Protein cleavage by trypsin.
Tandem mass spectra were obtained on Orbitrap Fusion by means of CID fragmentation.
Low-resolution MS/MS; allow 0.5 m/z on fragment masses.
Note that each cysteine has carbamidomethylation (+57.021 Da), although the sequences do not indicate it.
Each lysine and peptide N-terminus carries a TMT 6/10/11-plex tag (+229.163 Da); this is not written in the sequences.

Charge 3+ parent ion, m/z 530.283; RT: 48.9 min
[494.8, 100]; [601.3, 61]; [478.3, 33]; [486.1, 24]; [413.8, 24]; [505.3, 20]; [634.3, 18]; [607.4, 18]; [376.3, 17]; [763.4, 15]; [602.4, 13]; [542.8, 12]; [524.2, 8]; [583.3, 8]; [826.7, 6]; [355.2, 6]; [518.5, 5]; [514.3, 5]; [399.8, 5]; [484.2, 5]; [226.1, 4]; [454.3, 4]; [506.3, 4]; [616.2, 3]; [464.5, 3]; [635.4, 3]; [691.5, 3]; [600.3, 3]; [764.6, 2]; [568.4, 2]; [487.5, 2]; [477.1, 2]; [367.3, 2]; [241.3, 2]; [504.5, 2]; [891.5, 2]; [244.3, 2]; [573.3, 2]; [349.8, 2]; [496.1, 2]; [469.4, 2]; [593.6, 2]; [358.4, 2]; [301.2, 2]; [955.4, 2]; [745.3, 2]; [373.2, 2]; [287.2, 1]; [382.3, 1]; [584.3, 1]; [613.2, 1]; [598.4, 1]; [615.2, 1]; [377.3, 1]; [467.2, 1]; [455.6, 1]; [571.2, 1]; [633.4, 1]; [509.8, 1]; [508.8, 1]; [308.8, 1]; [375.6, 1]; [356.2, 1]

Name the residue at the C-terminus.
That is lysine (K).

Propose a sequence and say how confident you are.
HSFPQEEEK (firm)

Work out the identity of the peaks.
367.3 = b1 | 376.3 = y1 | 377.3 = y1 M+1 | 413.8 = b5^2+ | 454.3 = b2 | 478.3 = b6^2+ | 486.1 = y6-18^2+ or y6-17^2+ | 487.5 = y2-18 | 494.8 = y6^2+ | 505.3 = y2 | 506.3 = y2 M+1 | 524.2 = precursor-18^3+ | 542.8 = b7^2+ | 568.4 = y7^2+ | 583.3 = b3-18 | 584.3 = b3-18 M+1 | 601.3 = b3 | 602.4 = b3 M+1 | 607.4 = b8^2+ | 634.3 = y3 | 635.4 = y3 M+1 | 763.4 = y4 | 764.6 = y4 M+1 | 891.5 = y5

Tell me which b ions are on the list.
b1, b2, b3, b5, b6, b7 and b8.

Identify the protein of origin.
isoleucine--tRNA ligase (PAPYR_809, A0ABQ8UWE3), residues 9 to 17.

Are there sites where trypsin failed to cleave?
Missed cleavages: none.